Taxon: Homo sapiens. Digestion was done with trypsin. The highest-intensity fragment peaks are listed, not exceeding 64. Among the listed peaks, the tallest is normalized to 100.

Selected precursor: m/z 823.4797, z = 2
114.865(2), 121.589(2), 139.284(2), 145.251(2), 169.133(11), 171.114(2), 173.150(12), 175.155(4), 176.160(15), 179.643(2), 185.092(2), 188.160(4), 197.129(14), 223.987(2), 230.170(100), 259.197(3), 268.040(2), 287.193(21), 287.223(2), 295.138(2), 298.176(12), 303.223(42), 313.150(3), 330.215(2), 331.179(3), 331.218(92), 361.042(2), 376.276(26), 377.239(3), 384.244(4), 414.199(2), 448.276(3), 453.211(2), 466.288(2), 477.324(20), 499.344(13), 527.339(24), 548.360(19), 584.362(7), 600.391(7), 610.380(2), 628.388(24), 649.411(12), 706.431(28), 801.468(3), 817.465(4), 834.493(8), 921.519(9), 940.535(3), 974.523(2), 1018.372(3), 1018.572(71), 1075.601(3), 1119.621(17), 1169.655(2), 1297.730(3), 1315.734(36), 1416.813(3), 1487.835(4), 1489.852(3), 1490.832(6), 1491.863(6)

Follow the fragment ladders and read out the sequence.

A precursor at m/z 823.4797 with charge 2+ means a neutral mass of 1644.945 Da.

Reading the y ions from the C-terminus, with water plus a proton (19.018) as the start:
y1 376.276: +357.258 = K(+229.16)
y2 477.324: +101.048 = T
y3 548.360: +71.036 = A
y4 649.411: +101.051 = T
y5 706.431: +57.020 = G
y6 834.493: +128.062 = Q
y7 921.519: +87.026 = S
y8 1018.572: +97.053 = P
y9 1119.621: +101.049 = T
y11 1315.734: +196.113 = possibly P + V
How far from the last y ion to MH+? 330.22 = T with the terminal +229.16

b series, N-terminal residue first, counted from a proton (1.007):
b1 331.218: +330.211 = T with the terminal +229.16
b3 527.339: +196.121 = possibly P + V
b4 628.388: +101.049 = T
b ion 940.535: +312.147 = an unassigned stretch

From these steps alone: (+229.16)-T[196.121]TPSQGTATK(+229.16).

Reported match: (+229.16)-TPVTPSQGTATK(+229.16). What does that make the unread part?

196.121 Da is PV, whose residues add up to 196.121.
The whole peptide comes to 1644.945 Da, against 1644.945 measured.

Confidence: confident, 99%
Labelled peaks:
169.133 → internal PV-CO
185.092 → internal PS
197.129 → internal PV
230.170 → intact tag
295.138 → internal PSQ-H2O
298.176 → internal PVT
303.223 → a1+
313.150 → internal PSQ
331.218 → b1+
376.276 → y1+
414.199 → internal TPSQ
477.324 → y2+
499.344 → a3+
527.339 → b3+
548.360 → y3+
600.391 → a4+
610.380 → b4-H2O+
628.388 → b4+
649.411 → y4+
706.431 → y5+
817.465 → y6-NH3+
834.493 → y6+
921.519 → y7+
940.535 → b7+
1018.572 → y8+
1119.621 → y9+
1297.730 → y11-H2O+
1315.734 → y11+